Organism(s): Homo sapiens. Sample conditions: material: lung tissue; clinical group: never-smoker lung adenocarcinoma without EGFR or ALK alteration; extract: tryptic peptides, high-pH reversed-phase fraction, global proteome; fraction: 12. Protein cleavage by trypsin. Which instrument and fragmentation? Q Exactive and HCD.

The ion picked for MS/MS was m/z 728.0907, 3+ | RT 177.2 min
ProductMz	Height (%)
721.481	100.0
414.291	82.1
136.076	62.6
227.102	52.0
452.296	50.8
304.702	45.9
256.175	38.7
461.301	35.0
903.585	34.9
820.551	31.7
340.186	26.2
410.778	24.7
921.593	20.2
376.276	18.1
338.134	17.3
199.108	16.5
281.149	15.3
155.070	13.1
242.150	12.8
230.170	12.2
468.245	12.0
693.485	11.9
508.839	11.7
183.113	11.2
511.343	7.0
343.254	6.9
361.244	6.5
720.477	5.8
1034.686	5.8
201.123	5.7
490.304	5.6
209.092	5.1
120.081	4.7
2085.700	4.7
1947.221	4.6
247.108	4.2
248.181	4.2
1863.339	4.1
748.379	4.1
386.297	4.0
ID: [TMT6plex]-LAPPLVTLLSAEPELQYV
ID confidence: 99%
Modifications: a TMT 6/10/11-plex tag on the N-terminus
Monoisotopic mass: 2181.2500 Da
Precursor mass error: +0.1 ppm
Explained intensity: 64%
Bonds covered: 8 of 17
From protein: AP-1 complex subunit beta-1 (AP1B1, Q10567)
Location: 284-301
Taxon: Homo sapiens
Precursor neutral mass: 2181.250 Da
Termini: one end was not made by the enzyme
Fragment ions:
721.481 → b5
414.291 → b2
136.076 → Imm-Y
227.102 → internal-EP
903.585 → b7-H2O
820.551 → b6
340.186 → internal-PEL
921.593 → b7
199.108 → internal-EP-CO
281.149 → y2
242.150 → internal-LQ
230.170 → intact tag
468.245 → internal-PELQ
693.485 → a5
183.113 → internal-VT-H2O
511.343 → b3
343.254 → b1
1034.686 → b8
201.123 → internal-VT
209.092 → internal-EP-H2O
386.297 → a2